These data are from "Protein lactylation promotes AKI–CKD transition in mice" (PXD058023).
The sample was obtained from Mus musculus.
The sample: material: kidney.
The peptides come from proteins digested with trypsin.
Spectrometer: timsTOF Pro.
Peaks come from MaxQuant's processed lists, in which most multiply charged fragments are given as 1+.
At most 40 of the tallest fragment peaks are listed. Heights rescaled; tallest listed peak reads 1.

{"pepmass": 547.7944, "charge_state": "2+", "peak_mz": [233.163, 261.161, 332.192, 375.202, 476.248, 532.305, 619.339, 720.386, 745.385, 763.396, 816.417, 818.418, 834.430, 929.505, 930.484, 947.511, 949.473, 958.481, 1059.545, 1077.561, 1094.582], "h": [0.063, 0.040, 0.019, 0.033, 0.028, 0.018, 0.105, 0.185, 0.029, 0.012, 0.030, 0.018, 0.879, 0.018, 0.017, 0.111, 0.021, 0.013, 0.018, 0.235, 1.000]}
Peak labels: 233.163: a2; 261.161: b2; 332.192: y3; 375.202: b3; 476.248: b4; 532.305: y4; 619.339: y5; 720.386: y6; 745.385: b6-18; 763.396: b6; 816.417: y7-18; 834.430: y7; 929.505: y8-18; 947.511: y8; 1094.582: p
Best candidate: FINTSK[+72.0211]GQK - 0.90
Modifications: lactylation on K6
Elemental formula: C48H79N13O16
Error: -2.3 ppm
Explained intensity: 89%
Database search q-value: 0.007
Protein match: 60 kDa heat shock protein, mitochondrial (Hspd1, P63038)
Residues: 228-236
Species: Mus musculus
Measured neutral mass: 1093.574 Da
Termini: one end was not made by the enzyme
Residues the ladder does not order: G7-K9